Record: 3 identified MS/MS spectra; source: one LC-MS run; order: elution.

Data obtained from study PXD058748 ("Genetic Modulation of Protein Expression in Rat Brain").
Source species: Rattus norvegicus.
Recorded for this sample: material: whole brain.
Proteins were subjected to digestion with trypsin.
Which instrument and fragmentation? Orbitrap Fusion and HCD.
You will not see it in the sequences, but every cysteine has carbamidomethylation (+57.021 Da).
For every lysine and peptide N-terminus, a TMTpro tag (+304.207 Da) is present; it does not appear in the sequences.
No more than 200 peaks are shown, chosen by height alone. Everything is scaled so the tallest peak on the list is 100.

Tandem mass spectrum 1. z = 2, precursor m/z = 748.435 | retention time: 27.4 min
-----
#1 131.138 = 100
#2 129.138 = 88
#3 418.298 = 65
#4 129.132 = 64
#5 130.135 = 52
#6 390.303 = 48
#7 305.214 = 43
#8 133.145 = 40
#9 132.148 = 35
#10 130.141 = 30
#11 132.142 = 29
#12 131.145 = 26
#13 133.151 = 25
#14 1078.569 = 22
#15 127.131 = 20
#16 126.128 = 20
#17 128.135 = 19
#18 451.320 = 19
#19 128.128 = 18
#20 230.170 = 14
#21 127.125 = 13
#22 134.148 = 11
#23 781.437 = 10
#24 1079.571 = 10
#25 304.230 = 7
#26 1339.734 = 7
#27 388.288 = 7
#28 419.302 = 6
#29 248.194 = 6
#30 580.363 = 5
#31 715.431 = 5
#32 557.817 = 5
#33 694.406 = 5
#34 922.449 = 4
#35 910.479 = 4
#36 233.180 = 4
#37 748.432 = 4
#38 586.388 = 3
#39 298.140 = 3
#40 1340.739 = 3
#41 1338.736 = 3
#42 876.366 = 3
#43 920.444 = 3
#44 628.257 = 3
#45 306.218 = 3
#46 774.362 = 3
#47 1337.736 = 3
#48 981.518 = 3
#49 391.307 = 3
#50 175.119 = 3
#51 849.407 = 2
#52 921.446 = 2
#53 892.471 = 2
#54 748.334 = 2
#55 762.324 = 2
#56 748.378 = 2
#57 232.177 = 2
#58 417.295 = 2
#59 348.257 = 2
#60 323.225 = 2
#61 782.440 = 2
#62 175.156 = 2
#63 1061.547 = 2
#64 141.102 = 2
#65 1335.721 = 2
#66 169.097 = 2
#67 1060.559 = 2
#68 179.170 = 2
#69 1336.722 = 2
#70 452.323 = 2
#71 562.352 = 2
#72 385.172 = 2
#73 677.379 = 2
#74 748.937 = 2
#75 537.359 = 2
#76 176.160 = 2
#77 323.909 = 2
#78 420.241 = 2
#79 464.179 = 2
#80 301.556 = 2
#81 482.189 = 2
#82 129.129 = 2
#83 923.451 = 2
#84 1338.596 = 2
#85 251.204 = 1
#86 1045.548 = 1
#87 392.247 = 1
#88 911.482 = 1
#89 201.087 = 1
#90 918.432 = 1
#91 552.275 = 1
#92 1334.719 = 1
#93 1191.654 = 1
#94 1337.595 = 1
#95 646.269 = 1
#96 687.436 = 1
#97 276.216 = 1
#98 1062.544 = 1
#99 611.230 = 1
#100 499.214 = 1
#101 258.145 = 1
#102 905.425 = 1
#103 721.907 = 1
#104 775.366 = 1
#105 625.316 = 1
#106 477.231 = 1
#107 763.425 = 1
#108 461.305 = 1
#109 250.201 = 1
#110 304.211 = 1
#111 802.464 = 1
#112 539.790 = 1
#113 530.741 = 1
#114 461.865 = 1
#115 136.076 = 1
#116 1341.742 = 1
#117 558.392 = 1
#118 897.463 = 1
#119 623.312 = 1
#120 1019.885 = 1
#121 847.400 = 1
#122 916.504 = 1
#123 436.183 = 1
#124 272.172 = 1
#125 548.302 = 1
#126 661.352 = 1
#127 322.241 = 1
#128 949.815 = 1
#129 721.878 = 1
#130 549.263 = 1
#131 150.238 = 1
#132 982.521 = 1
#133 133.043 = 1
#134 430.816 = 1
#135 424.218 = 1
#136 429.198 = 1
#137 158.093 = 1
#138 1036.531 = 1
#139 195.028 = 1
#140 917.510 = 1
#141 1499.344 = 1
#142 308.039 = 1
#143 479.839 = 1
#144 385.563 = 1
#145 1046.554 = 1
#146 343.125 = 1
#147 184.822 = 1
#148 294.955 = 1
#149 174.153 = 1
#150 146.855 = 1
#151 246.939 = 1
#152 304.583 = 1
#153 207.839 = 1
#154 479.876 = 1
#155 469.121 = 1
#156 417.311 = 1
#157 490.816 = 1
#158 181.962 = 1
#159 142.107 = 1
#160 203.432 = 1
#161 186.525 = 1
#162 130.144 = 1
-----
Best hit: LPAESNEK
Probability: 0.99
Fragment matches:
- 126.128: reporter
- 127.125: reporter
- 127.131: reporter
- 128.128: reporter
- 128.135: reporter
- 129.129: reporter
- 129.132: reporter
- 129.138: reporter
- 130.135: reporter
- 130.141: reporter
- 130.144: reporter
- 131.138: reporter
- 131.145: reporter
- 132.142: reporter
- 132.148: reporter
- 133.145: reporter
- 133.151: reporter
- 134.148: reporter
- 141.102: internal PA-CO
- 169.097: internal PA
- 201.087: internal AE
- 298.140: internal PAE
- 305.214: whole tag
- 306.218: whole tag isotope
- 385.172: internal PAES
- 390.303: a1
- 391.307: a1 isotope
- 418.298: b1
- 419.302: b1 isotope
- 451.320: y1
- 452.323: y1 isotope
- 499.214: internal PAESN
- 539.790: y7^2
- 558.392: a3
- 562.352: y2-H2O
- 580.363: y2
- 586.388: b3
- 628.257: internal PAESNE
- 677.379: y3-NH3
- 687.436: a4
- 694.406: y3
- 715.431: b4
- 748.432: p^2
- 748.937: p^2 isotope
- 763.425: y4-H2O
- 781.437: y4
- 782.440: y4 isotope
- 802.464: b5
- 892.471: y5-H2O
- 910.479: y5
- 911.482: y5 isotope
- 916.504: b6
- 917.510: b6 isotope
- 981.518: y6
- 982.521: y6 isotope
- 1045.548: b7
- 1046.554: b7 isotope
- 1060.559: y7-H2O
- 1061.547: y7-NH3
- 1062.544: y7-NH3 isotope
- 1078.569: y7
- 1079.571: y7 isotope

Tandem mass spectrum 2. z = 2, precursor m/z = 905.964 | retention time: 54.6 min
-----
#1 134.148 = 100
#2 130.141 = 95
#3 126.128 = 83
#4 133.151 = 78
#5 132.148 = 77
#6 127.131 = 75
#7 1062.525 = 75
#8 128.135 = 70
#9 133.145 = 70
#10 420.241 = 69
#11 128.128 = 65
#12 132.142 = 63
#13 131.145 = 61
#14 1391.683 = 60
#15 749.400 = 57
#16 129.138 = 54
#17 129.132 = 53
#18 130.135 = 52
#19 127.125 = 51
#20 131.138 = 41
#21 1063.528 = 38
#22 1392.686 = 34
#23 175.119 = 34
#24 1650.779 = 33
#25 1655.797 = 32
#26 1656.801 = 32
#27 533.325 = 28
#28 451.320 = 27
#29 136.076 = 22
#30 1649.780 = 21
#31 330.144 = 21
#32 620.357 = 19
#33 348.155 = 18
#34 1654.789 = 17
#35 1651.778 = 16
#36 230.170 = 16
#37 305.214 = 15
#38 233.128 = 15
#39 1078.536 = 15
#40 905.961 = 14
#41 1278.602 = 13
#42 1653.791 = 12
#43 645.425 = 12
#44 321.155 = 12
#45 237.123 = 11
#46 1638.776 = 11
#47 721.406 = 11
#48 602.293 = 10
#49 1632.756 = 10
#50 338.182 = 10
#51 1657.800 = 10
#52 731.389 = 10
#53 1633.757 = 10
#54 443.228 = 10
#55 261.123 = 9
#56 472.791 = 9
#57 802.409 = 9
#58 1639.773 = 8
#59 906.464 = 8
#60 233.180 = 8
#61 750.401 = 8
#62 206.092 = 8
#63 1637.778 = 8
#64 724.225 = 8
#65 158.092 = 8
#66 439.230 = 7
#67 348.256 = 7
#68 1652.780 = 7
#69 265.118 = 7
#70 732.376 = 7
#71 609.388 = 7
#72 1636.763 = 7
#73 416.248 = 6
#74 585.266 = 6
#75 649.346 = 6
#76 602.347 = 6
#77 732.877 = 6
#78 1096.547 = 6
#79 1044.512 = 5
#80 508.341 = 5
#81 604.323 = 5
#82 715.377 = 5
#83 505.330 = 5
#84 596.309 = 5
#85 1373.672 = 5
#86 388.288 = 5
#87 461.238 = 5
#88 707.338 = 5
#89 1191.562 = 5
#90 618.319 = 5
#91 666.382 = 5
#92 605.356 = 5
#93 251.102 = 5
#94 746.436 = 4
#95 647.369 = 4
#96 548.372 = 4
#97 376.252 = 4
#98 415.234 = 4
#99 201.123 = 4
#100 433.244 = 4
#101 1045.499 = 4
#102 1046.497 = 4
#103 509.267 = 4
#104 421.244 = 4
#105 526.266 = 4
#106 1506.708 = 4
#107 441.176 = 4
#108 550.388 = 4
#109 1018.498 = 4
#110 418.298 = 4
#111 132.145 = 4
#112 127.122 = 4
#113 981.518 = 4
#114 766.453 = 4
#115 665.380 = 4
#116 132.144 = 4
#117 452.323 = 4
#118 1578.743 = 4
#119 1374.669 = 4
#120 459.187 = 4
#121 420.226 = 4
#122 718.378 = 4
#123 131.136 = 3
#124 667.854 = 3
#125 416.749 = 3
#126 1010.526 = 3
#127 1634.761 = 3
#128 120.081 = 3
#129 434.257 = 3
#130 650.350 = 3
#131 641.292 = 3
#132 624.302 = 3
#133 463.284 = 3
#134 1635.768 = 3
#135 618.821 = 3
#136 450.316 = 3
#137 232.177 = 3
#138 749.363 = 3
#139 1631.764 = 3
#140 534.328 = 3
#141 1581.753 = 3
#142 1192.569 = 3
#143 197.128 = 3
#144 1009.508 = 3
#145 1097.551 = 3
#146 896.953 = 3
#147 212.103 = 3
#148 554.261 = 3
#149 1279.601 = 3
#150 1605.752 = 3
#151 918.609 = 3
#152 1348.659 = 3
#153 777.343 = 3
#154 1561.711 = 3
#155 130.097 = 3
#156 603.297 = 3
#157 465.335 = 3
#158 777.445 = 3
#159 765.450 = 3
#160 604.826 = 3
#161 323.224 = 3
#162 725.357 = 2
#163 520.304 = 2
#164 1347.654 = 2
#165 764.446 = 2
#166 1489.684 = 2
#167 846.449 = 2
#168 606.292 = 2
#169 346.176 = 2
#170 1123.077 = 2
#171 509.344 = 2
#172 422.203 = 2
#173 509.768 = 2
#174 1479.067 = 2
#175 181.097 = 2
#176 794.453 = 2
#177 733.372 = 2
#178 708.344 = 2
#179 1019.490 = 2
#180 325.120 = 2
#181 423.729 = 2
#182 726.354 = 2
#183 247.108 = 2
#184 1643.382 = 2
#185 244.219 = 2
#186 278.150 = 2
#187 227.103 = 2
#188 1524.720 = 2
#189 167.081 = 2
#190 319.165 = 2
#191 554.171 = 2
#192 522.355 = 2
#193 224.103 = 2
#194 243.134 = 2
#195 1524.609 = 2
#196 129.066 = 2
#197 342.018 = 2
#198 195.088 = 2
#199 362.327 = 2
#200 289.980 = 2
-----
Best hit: DLSEPYSIYTYR
Probability: 0.99
Fragment matches:
- 126.128: reporter
- 127.122: reporter
- 127.125: reporter
- 127.131: reporter
- 128.128: reporter
- 128.135: reporter
- 129.132: reporter
- 129.138: reporter
- 130.135: reporter
- 130.141: reporter
- 131.136: reporter
- 131.138: reporter
- 131.145: reporter
- 132.142: reporter
- 132.144: reporter
- 132.145: reporter
- 132.148: reporter
- 133.145: reporter
- 133.151: reporter
- 134.148: reporter
- 136.076: imm(Y)
- 158.092: y1-NH3
- 175.119: y1
- 201.123: internal LS
- 227.103: internal EP
- 233.128: internal PY-CO
- 237.123: internal YT-CO
- 247.108: internal YT-H2O
- 251.102: internal YS
- 261.123: internal PY
- 265.118: internal YT
- 305.214: whole tag
- 321.155: y2-NH3
- 330.144: internal PYS-H2O
- 338.182: y2
- 348.155: internal PYS
- 420.241: b1
- 421.244: b1 isotope
- 422.203: y3-NH3
- 439.230: y3
- 461.238: internal PYSI
- 505.330: a2
- 533.325: b2
- 534.328: b2 isotope
- 585.266: y4-NH3
- 602.293: y4
- 602.347: b3-H2O
- 603.297: y4 isotope
- 620.357: b3
- 624.302: internal PYSIY
- 715.377: y5
- 721.406: a4
- 731.389: b4-H2O
- 749.400: b4
- 750.401: b4 isotope
- 802.409: y6
- 846.449: b5
- 896.953: p-H2O^2
- 905.961: p^2
- 906.464: p^2 isotope
- 981.518: a6
- 1009.508: b6
- 1044.512: y8-H2O
- 1045.499: y8-NH3
- 1046.497: y8-NH3 isotope
- 1062.525: y8
- 1063.528: y8 isotope
- 1078.536: b7-H2O
- 1096.547: b7
- 1097.551: b7 isotope
- 1191.562: y9
- 1192.569: y9 isotope
- 1278.602: y10
- 1279.601: y10 isotope
- 1373.672: y11-H2O
- 1374.669: y11-H2O isotope
- 1391.683: y11
- 1392.686: y11 isotope

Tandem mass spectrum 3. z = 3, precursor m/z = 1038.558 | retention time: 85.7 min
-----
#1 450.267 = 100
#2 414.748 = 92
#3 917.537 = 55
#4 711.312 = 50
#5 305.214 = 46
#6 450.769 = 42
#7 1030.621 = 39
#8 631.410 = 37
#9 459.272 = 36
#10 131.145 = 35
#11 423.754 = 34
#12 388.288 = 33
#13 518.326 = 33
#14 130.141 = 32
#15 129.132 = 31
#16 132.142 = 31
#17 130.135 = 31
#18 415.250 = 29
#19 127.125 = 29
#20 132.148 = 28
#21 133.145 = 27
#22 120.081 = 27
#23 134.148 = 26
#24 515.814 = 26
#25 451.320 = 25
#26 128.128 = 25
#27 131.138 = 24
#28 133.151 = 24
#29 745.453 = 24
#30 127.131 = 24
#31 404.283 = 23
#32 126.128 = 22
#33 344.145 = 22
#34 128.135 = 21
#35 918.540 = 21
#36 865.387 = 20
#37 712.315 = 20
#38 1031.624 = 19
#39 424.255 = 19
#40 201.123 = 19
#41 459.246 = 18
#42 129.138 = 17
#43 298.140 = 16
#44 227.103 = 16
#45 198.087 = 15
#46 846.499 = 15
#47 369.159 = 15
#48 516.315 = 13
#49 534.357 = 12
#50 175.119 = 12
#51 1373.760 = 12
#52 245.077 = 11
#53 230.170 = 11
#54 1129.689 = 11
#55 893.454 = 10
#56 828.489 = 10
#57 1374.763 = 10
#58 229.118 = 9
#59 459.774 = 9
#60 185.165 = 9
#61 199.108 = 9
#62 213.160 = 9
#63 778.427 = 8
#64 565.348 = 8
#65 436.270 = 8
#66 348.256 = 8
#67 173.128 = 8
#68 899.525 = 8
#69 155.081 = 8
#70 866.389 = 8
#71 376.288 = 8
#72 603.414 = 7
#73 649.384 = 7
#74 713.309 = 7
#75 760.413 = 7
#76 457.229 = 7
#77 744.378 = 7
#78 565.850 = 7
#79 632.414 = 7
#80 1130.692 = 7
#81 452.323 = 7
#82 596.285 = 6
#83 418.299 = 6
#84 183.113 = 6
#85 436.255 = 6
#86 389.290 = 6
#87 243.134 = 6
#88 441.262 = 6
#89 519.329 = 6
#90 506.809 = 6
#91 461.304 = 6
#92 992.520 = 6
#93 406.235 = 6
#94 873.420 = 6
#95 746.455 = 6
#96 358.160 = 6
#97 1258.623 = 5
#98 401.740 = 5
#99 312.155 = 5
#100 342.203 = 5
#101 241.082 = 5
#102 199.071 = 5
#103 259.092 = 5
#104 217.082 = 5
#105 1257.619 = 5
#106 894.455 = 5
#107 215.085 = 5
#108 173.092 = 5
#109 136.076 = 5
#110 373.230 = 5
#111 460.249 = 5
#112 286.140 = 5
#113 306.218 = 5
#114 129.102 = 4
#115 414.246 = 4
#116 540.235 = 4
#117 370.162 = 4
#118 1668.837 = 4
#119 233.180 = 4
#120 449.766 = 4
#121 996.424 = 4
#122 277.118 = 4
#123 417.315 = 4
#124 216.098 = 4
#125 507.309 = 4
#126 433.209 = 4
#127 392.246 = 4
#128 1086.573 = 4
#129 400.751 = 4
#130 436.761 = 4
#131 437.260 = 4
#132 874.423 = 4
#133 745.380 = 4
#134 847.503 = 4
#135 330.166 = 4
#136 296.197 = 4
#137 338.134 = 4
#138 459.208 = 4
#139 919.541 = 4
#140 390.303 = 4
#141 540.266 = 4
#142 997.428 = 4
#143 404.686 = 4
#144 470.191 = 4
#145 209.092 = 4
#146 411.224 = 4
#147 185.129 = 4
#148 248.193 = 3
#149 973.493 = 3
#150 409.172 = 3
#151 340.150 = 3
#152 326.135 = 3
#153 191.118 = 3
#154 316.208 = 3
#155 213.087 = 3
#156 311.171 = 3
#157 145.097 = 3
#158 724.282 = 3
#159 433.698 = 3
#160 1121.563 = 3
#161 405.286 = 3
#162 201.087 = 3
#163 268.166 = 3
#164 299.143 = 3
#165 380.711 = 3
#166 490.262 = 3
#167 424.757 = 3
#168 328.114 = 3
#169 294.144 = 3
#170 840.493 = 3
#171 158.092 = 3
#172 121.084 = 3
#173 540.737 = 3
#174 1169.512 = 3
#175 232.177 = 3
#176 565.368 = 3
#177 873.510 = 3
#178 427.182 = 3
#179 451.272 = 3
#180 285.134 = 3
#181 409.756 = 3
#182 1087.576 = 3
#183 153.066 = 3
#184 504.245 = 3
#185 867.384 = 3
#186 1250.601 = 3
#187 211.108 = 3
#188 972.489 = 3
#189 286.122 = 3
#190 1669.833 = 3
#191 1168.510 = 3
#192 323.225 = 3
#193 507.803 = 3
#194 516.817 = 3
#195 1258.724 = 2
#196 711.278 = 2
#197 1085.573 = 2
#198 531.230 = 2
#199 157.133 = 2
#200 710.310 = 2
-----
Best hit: VNINTALVEDIISLEEVDEDM(+15.99)K
Probability: 0.90
Fragment matches:
- 126.128: reporter
- 127.125: reporter
- 127.131: reporter
- 128.128: reporter
- 128.135: reporter
- 129.132: reporter
- 129.138: reporter
- 130.135: reporter
- 130.141: reporter
- 131.138: reporter
- 131.145: reporter
- 132.142: reporter
- 132.148: reporter
- 133.145: reporter
- 133.151: reporter
- 134.148: reporter
- 305.214: whole tag
- 306.218: whole tag isotope
- 312.155: internal SLE-H2O
- 326.135: internal VED-H2O
- 330.166: internal SLE
- 340.150: internal EDI-H2O
- 342.203: internal LVE
- 344.145: internal VED
- 358.160: internal EDI
- 376.288: a1
- 404.283: b1
- 405.286: b1 isotope
- 451.320: y1
- 452.323: y1 isotope
- 457.229: internal LVED
- 459.208: internal SLEE
- 518.326: b2
- 519.329: b2 isotope
- 534.357: y2-CH4SO
- 603.414: a3
- 631.410: b3
- 632.414: b3 isotope
- 649.384: y3-CH4SO
- 745.453: b4
- 746.455: b4 isotope
- 778.427: y4-CH4SO
- 828.489: b5-H2O
- 846.499: b5
- 847.503: b5 isotope
- 893.454: y5-CH4SO
- 894.455: y5-CH4SO isotope
- 899.525: b6-H2O
- 917.537: b6
- 918.540: b6 isotope
- 919.541: b6 2nd isotope
- 992.520: y6-CH4SO
- 1030.621: b7
- 1031.624: b7 isotope
- 1121.563: y7-CH4SO
- 1129.689: b8
- 1130.692: b8 isotope
- 1250.601: y8-CH4SO
- 1258.724: b9
- 1373.760: b10
- 1374.763: b10 isotope